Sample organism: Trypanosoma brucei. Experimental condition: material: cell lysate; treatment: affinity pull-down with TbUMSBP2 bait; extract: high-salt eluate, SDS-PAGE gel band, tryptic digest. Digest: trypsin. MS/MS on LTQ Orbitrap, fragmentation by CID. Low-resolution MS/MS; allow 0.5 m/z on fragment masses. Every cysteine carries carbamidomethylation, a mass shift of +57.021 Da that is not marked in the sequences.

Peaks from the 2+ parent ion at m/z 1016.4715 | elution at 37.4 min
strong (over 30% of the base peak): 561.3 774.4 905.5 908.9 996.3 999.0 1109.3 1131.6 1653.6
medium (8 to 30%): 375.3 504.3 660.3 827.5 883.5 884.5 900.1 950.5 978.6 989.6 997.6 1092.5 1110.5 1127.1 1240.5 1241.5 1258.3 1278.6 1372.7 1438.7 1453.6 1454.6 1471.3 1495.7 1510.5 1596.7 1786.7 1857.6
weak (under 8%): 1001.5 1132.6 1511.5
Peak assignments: 375.3 y3; 504.3 y4; 561.3 y5; 660.3 y6; 774.4 y7; 827.5 y15(2+); 883.5 b8-18; 900.1 y16-18(2+); 905.5 y8; 908.9 y16(2+); 950.5 y17-18(2+); 1001.5 y9-17; 1131.6 y10; 1132.6 y10+i; 1240.5 b11-18; 1241.5 b11-18+i; 1278.6 y11; 1372.7 b12; 1438.7 y12; 1454.6 b13-17; 1495.7 y13; 1596.7 y14; 1653.6 y15; 1786.7 b16
Ranking:
#1 NTYGTGCFLLMNVGEEAR: 0.99
Mods: only the fixed ones
Elemental formula: C86H134N24O29S2
Bonds covered: 14 of 17
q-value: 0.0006
Protein match: Glycerol kinase, glycosomal (GK, Q9NJP9)
Protein's organism: Trypanosoma brucei
Observed mass: 2030.928 Da
Order not shown by the fragments: N1-T2, A17-R18